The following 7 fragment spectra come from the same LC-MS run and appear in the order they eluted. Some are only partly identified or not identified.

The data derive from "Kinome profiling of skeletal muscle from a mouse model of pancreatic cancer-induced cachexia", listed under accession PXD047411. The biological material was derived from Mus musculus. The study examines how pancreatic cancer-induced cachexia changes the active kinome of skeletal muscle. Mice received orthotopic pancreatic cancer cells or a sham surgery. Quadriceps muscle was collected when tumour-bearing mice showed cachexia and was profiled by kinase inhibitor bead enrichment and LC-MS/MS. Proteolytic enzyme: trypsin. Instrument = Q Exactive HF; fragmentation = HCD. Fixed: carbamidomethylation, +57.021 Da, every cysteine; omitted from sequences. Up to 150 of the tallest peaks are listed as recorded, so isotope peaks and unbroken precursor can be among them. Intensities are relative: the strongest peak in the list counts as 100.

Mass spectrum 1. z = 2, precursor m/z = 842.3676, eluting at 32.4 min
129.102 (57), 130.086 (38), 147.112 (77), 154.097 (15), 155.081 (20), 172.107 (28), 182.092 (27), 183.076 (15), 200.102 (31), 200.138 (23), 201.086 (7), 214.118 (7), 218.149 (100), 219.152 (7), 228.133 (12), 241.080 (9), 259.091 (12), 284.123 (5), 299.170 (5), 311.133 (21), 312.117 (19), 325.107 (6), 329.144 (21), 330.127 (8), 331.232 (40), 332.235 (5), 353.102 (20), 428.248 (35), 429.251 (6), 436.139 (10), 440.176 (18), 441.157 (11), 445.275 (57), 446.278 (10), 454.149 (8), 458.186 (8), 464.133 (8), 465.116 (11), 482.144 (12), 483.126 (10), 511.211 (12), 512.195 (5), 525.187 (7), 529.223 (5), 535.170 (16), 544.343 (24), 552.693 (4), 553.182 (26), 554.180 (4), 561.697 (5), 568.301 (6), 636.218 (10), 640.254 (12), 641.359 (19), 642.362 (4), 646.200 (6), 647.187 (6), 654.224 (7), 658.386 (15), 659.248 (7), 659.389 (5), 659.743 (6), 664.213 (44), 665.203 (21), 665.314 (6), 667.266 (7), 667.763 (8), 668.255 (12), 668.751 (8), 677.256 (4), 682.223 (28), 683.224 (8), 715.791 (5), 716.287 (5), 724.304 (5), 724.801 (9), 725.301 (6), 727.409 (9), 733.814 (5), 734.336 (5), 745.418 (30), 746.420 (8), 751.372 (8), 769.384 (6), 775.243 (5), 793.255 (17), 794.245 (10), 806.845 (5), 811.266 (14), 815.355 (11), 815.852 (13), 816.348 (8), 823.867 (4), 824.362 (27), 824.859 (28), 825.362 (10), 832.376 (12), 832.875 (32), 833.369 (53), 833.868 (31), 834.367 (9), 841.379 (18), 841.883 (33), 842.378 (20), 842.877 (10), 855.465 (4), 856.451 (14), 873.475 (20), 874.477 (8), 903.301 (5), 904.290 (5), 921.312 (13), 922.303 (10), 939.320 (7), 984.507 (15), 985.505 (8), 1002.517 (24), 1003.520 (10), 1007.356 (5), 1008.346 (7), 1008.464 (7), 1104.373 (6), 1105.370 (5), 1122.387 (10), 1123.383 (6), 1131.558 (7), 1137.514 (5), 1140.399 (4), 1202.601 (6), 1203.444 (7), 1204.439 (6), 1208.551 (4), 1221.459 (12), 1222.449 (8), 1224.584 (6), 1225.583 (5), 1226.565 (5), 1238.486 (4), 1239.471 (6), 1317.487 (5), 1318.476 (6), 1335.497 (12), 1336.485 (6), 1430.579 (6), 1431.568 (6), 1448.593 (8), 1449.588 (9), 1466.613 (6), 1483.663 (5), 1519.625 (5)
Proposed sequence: QAEEAEEQSNVNLAK with an aluminium ion in place of three protons (+23.958 Da); the site is not settled
Match confidence: probable, 90%
Peak labels:
| m/z | ion |
|---|---|
| 129.102 | y1-H2O |
| 130.086 | y1-NH3 |
| 147.112 | y1 |
| 172.107 | a2 |
| 182.092 | b2-H2O |
| 183.076 | b2-NH3 |
| 200.102 | b2 |
| 200.138 | y2-H2O |
| 201.086 | internal-AE |
| 214.118 | internal-NV |
| 218.149 | y2 |
| 219.152 | y2 isotope |
| 228.133 | internal-NL |
| 241.080 | internal-EE-H2O |
| 259.091 | internal-EE |
| 299.170 | internal-NLA |
| 311.133 | b3-H2O |
| 312.117 | b3-NH3 |
| 329.144 | b3 |
| 330.127 | internal-AEE |
| 331.232 | y3 |
| 332.235 | y3 isotope |
| 428.248 | y4-NH3 |
| 429.251 | y4-NH3 isotope |
| 445.275 | y4 |
| 446.278 | y4 isotope |
| 454.149 | a4 |
| 458.186 | internal-AEEQ |
| 464.133 | b4-H2O |
| 465.116 | b4-NH3 |
| 482.144 | b4 |
| 483.126 | internal-EE(+23.96)AE |
| 525.187 | a5 |
| 535.170 | b5-H2O |
| 544.343 | y5 |
| 553.182 | b5 |
| 554.180 | b5 isotope |
| 641.359 | y6-NH3 |
| 642.362 | y6-NH3 isotope |
| 654.224 | a6 |
| 658.386 | y6 |
| 659.389 | y6 isotope |
| 664.213 | b6-H2O |
| 665.203 | b6-NH3 |
| 682.223 | b6 |
| 683.224 | b6 isotope |
| 727.409 | y7-H2O |
| 733.814 | y13-H2O(2+) |
| 745.418 | y7 |
| 746.420 | y7 isotope |
| 793.255 | b7-H2O |
| 794.245 | b7-NH3 |
| 811.266 | b7 |
| 833.369 | precursor-H2O(2+) |
| 833.868 | precursor-H2O(2+) isotope |
| 834.367 | precursor-H2O(2+) 2nd isotope |
| 855.465 | y8-H2O |
| 856.451 | y8-NH3 |
| 873.475 | y8 |
| 874.477 | y8 isotope |
| 921.312 | b8-H2O |
| 922.303 | b8-NH3 |
| 939.320 | b8 |
| 984.507 | y9-H2O |
| 985.505 | y9-H2O isotope |
| 1002.517 | y9 |
| 1003.520 | y9 isotope |
| 1008.346 | b9-H2O |
| 1122.387 | b10-H2O |
| 1123.383 | b10-H2O isotope |
| 1131.558 | y10 |
| 1140.399 | b10 |
| 1202.601 | y11 |
| 1221.459 | b11-H2O |
| 1239.471 | b11 |
| 1335.497 | b12-H2O |
| 1448.593 | b13-H2O |
| 1449.588 | b13-H2O isotope |
| 1519.625 | b14-H2O |

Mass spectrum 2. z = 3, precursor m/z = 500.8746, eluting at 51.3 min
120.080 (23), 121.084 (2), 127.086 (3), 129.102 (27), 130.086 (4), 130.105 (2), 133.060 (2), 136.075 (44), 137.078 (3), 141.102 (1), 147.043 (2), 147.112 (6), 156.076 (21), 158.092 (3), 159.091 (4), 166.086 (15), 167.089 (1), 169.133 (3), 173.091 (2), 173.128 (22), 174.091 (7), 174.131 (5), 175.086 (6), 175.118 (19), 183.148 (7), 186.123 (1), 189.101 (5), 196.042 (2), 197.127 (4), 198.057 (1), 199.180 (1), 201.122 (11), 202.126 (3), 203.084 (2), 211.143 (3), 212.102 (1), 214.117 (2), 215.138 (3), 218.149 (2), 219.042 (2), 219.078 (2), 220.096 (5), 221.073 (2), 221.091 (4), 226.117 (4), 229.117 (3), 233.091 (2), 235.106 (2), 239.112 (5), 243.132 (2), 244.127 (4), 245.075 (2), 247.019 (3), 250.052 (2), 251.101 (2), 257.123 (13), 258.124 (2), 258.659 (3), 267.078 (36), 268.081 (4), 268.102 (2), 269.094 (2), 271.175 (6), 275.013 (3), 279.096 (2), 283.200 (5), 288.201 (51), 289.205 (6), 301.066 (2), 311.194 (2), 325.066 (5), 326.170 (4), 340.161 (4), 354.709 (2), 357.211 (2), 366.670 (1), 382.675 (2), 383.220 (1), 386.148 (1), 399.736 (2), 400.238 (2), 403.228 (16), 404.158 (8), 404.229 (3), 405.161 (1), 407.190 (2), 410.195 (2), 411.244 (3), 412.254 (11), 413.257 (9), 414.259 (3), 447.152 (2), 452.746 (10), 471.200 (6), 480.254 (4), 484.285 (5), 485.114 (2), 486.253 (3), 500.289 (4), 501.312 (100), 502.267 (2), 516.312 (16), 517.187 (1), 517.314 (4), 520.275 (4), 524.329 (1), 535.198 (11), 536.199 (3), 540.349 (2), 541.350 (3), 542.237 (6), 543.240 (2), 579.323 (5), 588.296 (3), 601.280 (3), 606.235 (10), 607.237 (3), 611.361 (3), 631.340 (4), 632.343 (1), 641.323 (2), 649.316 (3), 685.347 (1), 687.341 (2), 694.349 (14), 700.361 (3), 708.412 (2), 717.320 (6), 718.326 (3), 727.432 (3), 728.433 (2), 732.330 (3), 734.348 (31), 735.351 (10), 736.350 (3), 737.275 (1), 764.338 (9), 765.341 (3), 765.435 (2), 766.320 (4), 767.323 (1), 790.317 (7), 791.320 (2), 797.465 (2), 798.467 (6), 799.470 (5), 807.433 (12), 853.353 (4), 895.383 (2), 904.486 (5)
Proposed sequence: YDKIEDMAMM(+15.99)TH
Match confidence: secure, 98%
Chemical formula: C62H97N15O22S3 | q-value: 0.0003
Peak labels:
| m/z | ion |
|---|---|
| 136.075 | imm. Y |
| 137.078 | imm. Y isotope |
| 156.076 | y1 |
| 239.112 | y2-H2O |
| 251.101 | a2 |
| 257.123 | y2 |
| 258.124 | y2 isotope |
| 268.102 | y4(2+) |
| 279.096 | b2 |
| 340.161 | y3-CH4SO |
| 357.211 | internal-DKI |
| 382.675 | b6(2+) |
| 386.148 | y3-H2O |
| 404.158 | y3 |
| 405.161 | y3 isotope |
| 407.190 | b3 |
| 447.152 | internal-EDMA |
| 471.200 | y4-CH4SO |
| 486.253 | internal-DKIE |
| 517.187 | y4-H2O |
| 520.275 | b4 |
| 535.198 | y4 |
| 536.199 | y4 isotope |
| 542.237 | y5-CH4SO |
| 543.240 | y5-CH4SO isotope |
| 606.235 | y5 |
| 607.237 | y5 isotope |
| 649.316 | b5 |
| 736.350 | a6 |
| 737.275 | y6 |
| 764.338 | b6 |
| 765.341 | b6 isotope |
| 895.383 | b7 |

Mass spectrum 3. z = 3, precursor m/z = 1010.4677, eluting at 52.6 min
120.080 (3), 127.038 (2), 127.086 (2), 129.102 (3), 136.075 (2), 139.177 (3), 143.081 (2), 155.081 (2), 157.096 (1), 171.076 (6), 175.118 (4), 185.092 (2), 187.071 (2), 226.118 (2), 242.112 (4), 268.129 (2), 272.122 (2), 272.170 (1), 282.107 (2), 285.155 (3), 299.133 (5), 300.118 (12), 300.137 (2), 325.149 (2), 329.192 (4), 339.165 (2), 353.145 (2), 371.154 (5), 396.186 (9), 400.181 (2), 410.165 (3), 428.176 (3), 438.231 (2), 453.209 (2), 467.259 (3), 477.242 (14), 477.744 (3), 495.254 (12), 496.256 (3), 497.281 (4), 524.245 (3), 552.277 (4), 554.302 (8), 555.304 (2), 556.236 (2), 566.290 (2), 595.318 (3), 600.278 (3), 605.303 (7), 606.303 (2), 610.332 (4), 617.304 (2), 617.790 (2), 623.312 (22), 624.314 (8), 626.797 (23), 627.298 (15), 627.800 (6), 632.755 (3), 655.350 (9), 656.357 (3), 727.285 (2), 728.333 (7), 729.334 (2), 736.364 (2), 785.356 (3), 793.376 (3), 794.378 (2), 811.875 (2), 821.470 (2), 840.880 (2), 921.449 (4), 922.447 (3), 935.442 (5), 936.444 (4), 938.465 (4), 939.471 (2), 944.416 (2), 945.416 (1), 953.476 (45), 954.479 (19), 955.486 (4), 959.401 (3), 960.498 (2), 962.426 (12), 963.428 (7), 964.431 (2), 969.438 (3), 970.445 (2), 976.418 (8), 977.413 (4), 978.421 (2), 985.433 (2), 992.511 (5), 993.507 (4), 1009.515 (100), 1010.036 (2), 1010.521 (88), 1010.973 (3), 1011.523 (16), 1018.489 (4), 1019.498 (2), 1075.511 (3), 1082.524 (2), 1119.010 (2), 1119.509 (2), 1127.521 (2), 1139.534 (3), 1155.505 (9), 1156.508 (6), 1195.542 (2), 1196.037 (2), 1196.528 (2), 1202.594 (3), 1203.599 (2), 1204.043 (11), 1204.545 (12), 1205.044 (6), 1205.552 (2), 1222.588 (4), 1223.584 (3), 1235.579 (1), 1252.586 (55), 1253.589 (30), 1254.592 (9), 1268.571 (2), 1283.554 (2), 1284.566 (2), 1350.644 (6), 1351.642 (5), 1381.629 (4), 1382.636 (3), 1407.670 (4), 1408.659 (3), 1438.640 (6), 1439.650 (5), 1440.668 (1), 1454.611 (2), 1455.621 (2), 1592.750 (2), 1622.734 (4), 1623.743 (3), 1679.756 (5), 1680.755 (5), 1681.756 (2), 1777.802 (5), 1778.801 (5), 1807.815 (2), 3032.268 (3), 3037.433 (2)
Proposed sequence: GPP(+15.99)GAVGAP(+15.99)GPQGFQGP(+15.99)AGEP(+15.99)GEP(+15.99)GQTGPAGPR
Match confidence: favoured, 70%
Other possibilities: GP(+15.99)PGAVGAP(+15.99)GPQGFQGP(+15.99)AGEP(+15.99)GEP(+15.99)GQTGPAGPR, outside chance, 5%
Peak labels, assuming the first:
| m/z | ion |
|---|---|
| 120.080 | imm. F |
| 127.086 | a2 |
| 129.102 | internal-VG-CO |
| 143.081 | internal-P(+15.99)G-CO |
| 155.081 | b2 |
| 157.096 | internal-VG |
| 171.076 | internal-P(+15.99)G |
| 175.118 | y1 |
| 185.092 | internal-AP(+15.99) |
| 187.071 | internal-GE |
| 226.118 | internal-PQ |
| 242.112 | internal-P(+15.99)GA |
| 268.129 | b3 |
| 272.170 | y2 |
| 282.107 | internal-GEP(+15.99)-H2O |
| 285.155 | internal-GAVG |
| 299.133 | internal-QGP(+15.99) |
| 300.118 | internal-GEP(+15.99) |
| 300.137 | internal-QGP(+15.99) isotope |
| 325.149 | b4 |
| 329.192 | y3 |
| 339.165 | internal-PP(+15.99)GA |
| 371.154 | internal-P(+15.99)AGE |
| 396.186 | b5 |
| 400.181 | internal-P(+15.99)GQT |
| 428.176 | internal-EP(+15.99)GQ |
| 438.231 | internal-PP(+15.99)GAV |
| 453.209 | internal-P(+15.99)GPQG |
| 467.259 | a6 |
| 477.242 | y10(2+) |
| 477.744 | y10(2+) isotope |
| 495.254 | b6 |
| 496.256 | b6 isotope |
| 497.281 | y5 |
| 552.277 | b7 |
| 554.302 | y6 |
| 555.304 | y6 isotope |
| 595.318 | a8 |
| 600.278 | internal-P(+15.99)GPQGF |
| 605.303 | b8-H2O |
| 606.303 | b8-H2O isotope |
| 617.790 | y13-H2O(2+) |
| 623.312 | b8 |
| 624.314 | b8 isotope |
| 626.797 | y13(2+) |
| 627.298 | y13(2+) isotope |
| 627.800 | y13(2+) 2nd isotope |
| 655.350 | y7 |
| 656.357 | y7 isotope |
| 736.364 | b9 |
| 793.376 | b10 |
| 794.378 | b10 isotope |
| 811.875 | y17(2+) |
| 953.476 | y10 |
| 954.479 | y10 isotope |
| 955.486 | y10 2nd isotope |
| 969.438 | y20-NH3(2+) |
| 1018.489 | b12 |
| 1019.498 | b12 isotope |
| 1075.511 | b13 |
| 1082.524 | y11 |
| 1119.010 | y23(2+) |
| 1119.509 | y23(2+) isotope |
| 1139.534 | y12 |
| 1195.542 | y25-NH3(2+) |
| 1196.037 | y25-NH3(2+) isotope |
| 1196.528 | y25-NH3(2+) 2nd isotope |
| 1204.043 | y25(2+) |
| 1204.545 | y25(2+) isotope |
| 1205.044 | y25(2+) 2nd isotope |
| 1205.552 | y25(2+) 3rd isotope |
| 1222.588 | b14 |
| 1223.584 | b14 isotope |
| 1252.586 | y13 |
| 1253.589 | y13 isotope |
| 1254.592 | y13 2nd isotope |
| 1350.644 | b15 |
| 1351.642 | b15 isotope |
| 1381.629 | y14 |
| 1382.636 | y14 isotope |
| 1407.670 | b16 |
| 1438.640 | y15 |
| 1439.650 | y15 isotope |
| 1622.734 | y17 |
| 1623.743 | y17 isotope |
| 1679.756 | y18 |
| 1680.755 | y18 isotope |
| 1681.756 | y18 2nd isotope |
| 1777.802 | b20 |
| 1778.801 | b20 isotope |
| 1807.815 | y19 |

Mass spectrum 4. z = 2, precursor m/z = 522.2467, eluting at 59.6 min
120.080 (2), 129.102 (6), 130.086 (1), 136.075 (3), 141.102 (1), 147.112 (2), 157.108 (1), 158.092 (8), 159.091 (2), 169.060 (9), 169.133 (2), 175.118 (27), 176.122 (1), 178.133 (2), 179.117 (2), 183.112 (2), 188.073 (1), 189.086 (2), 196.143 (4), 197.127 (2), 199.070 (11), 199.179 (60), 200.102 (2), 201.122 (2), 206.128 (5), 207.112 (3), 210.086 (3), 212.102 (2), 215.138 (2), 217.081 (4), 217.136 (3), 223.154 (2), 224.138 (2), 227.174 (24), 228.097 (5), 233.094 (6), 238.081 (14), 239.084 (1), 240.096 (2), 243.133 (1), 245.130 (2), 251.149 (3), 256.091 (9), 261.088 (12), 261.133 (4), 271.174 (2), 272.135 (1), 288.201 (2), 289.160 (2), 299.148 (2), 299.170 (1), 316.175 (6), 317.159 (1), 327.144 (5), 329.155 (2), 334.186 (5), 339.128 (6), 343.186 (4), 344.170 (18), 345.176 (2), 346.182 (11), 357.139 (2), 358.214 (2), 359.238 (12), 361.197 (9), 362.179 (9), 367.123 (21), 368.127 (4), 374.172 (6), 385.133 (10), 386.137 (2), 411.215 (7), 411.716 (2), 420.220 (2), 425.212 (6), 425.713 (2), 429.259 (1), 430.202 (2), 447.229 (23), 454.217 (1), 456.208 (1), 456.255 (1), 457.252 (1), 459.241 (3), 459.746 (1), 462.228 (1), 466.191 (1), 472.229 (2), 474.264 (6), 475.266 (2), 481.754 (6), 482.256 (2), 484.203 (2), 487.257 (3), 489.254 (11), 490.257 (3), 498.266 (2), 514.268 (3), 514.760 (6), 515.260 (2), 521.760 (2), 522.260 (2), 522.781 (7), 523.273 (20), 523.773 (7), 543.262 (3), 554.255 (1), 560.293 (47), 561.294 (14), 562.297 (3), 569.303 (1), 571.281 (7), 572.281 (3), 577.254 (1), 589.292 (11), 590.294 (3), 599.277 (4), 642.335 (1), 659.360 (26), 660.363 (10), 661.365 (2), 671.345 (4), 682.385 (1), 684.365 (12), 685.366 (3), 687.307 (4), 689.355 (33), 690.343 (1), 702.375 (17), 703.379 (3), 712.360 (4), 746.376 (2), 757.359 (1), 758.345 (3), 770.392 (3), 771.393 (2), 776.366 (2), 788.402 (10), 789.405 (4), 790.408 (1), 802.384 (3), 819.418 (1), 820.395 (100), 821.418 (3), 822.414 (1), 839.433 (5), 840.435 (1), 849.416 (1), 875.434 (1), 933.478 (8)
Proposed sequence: AN(-17.03)SEVAQWR
Match confidence: favoured, 75%
Peak labels:
| m/z | ion |
|---|---|
| 157.108 | y1-H2O |
| 158.092 | y1-NH3 |
| 159.091 | imm. W |
| 169.060 | b2 |
| 175.118 | y1 |
| 176.122 | y1 isotope |
| 228.097 | a3 |
| 238.081 | b3-H2O |
| 239.084 | b3-H2O isotope |
| 256.091 | b3 |
| 272.135 | y4-NH3(2+) |
| 299.170 | internal-VAQ |
| 343.186 | y2-H2O |
| 344.170 | y2-NH3 |
| 345.176 | y2-NH3 isotope |
| 357.139 | a4 |
| 361.197 | y2 |
| 367.123 | b4-H2O |
| 368.127 | b4-H2O isotope |
| 385.133 | b4 |
| 386.137 | b4 isotope |
| 456.208 | a5 |
| 466.191 | b5-H2O |
| 472.229 | y3-NH3 |
| 484.203 | b5 |
| 489.254 | y3 |
| 490.257 | y3 isotope |
| 543.262 | y4-NH3 |
| 560.293 | y4 |
| 561.294 | y4 isotope |
| 562.297 | y4 2nd isotope |
| 642.335 | y5-NH3 |
| 659.360 | y5 |
| 660.363 | y5 isotope |
| 661.365 | y5 2nd isotope |
| 770.392 | y6-H2O |
| 771.393 | y6-H2O isotope |
| 788.402 | y6 |
| 789.405 | y6 isotope |
| 790.408 | y6 2nd isotope |
| 875.434 | y7 |

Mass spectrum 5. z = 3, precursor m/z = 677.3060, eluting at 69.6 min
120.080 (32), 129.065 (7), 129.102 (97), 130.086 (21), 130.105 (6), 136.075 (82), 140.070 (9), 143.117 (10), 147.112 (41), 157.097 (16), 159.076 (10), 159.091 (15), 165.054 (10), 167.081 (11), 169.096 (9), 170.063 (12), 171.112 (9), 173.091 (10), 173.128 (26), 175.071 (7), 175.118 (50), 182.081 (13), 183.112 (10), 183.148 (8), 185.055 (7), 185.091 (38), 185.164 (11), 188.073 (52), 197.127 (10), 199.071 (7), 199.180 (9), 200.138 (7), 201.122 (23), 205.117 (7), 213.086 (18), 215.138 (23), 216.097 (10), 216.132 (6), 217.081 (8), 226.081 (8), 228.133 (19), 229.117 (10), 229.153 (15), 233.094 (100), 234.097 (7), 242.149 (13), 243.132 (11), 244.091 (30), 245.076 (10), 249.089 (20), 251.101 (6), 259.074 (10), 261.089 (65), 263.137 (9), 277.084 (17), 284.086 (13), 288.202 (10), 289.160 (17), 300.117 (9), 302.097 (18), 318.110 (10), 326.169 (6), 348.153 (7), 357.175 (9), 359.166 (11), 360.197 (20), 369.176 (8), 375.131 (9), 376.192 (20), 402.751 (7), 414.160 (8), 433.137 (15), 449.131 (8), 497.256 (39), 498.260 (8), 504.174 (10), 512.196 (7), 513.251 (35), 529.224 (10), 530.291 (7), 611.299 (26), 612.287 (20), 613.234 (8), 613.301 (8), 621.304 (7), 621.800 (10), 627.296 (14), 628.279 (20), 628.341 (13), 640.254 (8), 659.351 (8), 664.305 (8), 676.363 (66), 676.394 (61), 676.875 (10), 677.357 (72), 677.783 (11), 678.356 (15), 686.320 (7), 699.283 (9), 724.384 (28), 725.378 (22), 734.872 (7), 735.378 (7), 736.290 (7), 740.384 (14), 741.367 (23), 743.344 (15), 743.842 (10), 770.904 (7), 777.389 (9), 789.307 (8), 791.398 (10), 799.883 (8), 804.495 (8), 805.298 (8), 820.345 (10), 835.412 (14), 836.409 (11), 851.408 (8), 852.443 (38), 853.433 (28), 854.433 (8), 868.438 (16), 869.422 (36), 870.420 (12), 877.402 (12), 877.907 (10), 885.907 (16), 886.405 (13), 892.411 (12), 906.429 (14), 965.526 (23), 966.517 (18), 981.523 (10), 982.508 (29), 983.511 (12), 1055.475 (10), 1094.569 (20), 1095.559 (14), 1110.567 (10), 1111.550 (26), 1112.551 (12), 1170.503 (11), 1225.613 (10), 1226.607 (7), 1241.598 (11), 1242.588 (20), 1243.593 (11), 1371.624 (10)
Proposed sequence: MEGDLNEM(+15.99)EIQLNHANR
Match confidence: favoured, 65%
Other possibilities: M(+15.99)EGDLNEMEIQLNHANR, outside chance, 5%
Peak labels, assuming the first:
| m/z | ion |
|---|---|
| 175.118 | y1 |
| 233.094 | a2 |
| 234.097 | a2 isotope |
| 261.089 | b2 |
| 284.086 | internal-EGD-H2O |
| 289.160 | y2 |
| 302.097 | internal-EGD |
| 318.110 | b3 |
| 357.175 | internal-LNE |
| 360.197 | y3 |
| 433.137 | b4 |
| 497.256 | y4 |
| 498.260 | y4 isotope |
| 611.299 | y5 |
| 621.304 | y10(2+) |
| 621.800 | y10(2+) isotope |
| 724.384 | y6 |
| 789.307 | b7 |
| 835.412 | y7-NH3 |
| 836.409 | y7-NH3 isotope |
| 852.443 | y7 |
| 965.526 | y8 |
| 1094.569 | y9 |
| 1241.598 | y10 |

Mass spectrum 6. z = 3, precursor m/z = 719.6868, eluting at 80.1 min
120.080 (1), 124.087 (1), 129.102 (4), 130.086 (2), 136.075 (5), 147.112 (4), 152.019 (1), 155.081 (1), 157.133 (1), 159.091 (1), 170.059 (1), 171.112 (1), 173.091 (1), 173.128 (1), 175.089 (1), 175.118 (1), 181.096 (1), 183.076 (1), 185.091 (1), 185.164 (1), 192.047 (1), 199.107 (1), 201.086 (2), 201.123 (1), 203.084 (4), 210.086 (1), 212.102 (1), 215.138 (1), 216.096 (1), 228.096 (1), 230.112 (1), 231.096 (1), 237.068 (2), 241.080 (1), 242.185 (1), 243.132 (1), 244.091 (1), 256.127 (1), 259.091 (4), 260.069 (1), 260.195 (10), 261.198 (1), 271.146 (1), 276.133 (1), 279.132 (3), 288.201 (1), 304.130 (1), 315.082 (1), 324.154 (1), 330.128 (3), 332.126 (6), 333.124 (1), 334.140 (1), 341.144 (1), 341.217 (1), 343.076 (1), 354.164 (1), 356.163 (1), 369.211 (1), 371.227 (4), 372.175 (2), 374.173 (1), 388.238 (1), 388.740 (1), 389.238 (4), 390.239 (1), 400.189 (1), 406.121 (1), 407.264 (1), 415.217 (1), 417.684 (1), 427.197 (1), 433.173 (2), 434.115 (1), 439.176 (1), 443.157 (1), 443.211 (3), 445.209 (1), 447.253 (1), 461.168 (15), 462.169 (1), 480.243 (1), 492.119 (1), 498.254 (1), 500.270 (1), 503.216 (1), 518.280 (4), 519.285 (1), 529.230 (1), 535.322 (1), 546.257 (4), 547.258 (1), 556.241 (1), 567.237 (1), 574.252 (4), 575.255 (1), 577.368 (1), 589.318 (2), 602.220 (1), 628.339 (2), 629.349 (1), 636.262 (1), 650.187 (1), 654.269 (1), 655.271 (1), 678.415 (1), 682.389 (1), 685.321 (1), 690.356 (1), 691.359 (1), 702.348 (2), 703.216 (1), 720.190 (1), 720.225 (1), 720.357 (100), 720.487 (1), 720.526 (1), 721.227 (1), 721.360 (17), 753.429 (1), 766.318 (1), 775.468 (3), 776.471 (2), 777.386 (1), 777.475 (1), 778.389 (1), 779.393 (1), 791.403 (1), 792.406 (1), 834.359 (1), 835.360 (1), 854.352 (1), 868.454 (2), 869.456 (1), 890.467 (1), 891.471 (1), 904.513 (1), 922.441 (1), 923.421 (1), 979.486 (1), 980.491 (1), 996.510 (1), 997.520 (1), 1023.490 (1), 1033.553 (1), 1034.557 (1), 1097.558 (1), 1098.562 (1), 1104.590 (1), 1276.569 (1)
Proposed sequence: EAPPEDQSPTAEEPTGIFLK isolated at M+1
Match confidence: probable, 90%
Chemical formula: C95H146N22O35 | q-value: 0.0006
Peak labels:
| m/z | ion |
|---|---|
| 120.080 | imm. F |
| 129.102 | y1-H2O |
| 130.086 | y1-NH3 |
| 147.112 | y1 |
| 173.091 | a2 |
| 183.076 | b2-H2O |
| 201.086 | b2 |
| 242.185 | y2-H2O |
| 260.195 | y2 |
| 261.198 | y2 isotope |
| 388.238 | y7(2+) |
| 388.740 | y7(2+) isotope |
| 407.264 | y3 |
| 577.368 | y5 |
| 678.415 | y6 |
| 775.468 | y7 |
| 776.471 | y7 isotope |
| 777.475 | y7 2nd isotope |
| 854.352 | b8 |
| 904.513 | y8 |
| 1033.553 | y9 |
| 1034.557 | y9 isotope |
| 1104.590 | y10 |

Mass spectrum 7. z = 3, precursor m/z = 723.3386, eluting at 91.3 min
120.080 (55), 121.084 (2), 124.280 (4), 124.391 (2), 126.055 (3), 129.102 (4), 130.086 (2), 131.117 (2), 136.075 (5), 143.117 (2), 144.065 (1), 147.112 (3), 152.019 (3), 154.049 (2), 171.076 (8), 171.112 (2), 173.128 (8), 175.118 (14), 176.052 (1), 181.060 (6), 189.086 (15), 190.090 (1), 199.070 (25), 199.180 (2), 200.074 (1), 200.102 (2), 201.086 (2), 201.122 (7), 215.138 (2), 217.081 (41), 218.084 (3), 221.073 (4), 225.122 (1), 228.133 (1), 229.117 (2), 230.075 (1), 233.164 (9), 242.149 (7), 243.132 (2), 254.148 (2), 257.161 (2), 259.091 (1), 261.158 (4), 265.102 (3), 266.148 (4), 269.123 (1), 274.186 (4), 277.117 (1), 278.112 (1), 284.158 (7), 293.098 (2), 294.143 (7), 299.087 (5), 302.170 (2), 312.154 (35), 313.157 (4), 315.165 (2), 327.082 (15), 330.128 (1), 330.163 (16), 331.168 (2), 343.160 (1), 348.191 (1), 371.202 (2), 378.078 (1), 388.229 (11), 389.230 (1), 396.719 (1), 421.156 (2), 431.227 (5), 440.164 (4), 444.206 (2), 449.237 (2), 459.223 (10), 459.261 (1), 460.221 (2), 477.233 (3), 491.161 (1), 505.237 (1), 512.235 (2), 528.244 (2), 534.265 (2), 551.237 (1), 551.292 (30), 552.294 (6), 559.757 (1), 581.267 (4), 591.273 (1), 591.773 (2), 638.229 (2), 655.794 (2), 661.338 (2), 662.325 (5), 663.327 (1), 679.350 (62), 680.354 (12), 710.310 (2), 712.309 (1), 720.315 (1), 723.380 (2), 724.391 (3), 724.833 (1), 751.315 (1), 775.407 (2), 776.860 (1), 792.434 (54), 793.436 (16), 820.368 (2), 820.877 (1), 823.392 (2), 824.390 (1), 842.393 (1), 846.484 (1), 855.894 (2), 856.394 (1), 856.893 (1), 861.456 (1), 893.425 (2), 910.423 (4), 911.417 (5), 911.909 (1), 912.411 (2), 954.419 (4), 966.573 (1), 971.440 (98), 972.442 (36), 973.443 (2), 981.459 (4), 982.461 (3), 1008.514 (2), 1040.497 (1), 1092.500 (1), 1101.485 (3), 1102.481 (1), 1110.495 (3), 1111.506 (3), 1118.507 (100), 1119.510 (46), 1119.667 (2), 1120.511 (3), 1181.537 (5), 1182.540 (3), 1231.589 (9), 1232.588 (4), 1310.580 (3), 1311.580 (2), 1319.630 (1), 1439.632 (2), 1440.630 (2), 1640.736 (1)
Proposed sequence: SELQASLEEAEASLEHEE(-18.01)GK
Match confidence: uncertain, 55%
Other possibilities: SELQASLEEAEASLEHE(-18.01)EGK, outside chance, 25%
Peak labels, assuming the first:
| m/z | ion |
|---|---|
| 129.102 | y1-H2O |
| 130.086 | y1-NH3 |
| 147.112 | y1 |
| 189.086 | a2 |
| 190.090 | a2 isotope |
| 199.070 | b2-H2O |
| 200.074 | b2-H2O isotope |
| 217.081 | b2 |
| 218.084 | b2 isotope |
| 302.170 | a3 |
| 312.154 | b3-H2O |
| 313.157 | b3-H2O isotope |
| 315.165 | y3 |
| 330.128 | internal-EEA |
| 330.163 | b3 |
| 331.168 | b3 isotope |
| 444.206 | y4 |
| 512.235 | b5-NH3 |
| 581.267 | y5 |
| 591.273 | y11(2+) |
| 591.773 | y11(2+) isotope |
| 655.794 | y12(2+) |
| 710.310 | y6 |
| 720.315 | y13(2+) |
| 776.860 | y14(2+) |
| 820.368 | y15(2+) |
| 820.877 | y15(2+) isotope |
| 823.392 | y7 |
| 824.390 | y7 isotope |
| 855.894 | y16(2+) |
| 856.394 | y16(2+) isotope |
| 856.893 | y16(2+) 2nd isotope |
| 910.423 | y8 |
| 981.459 | y9 |
| 982.461 | y9 isotope |
| 1092.500 | y10-H2O |
| 1110.495 | y10 |
| 1111.506 | y10 isotope |
| 1181.537 | y11 |
| 1182.540 | y11 isotope |
| 1310.580 | y12 |
| 1311.580 | y12 isotope |
| 1439.632 | y13 |
| 1440.630 | y13 isotope |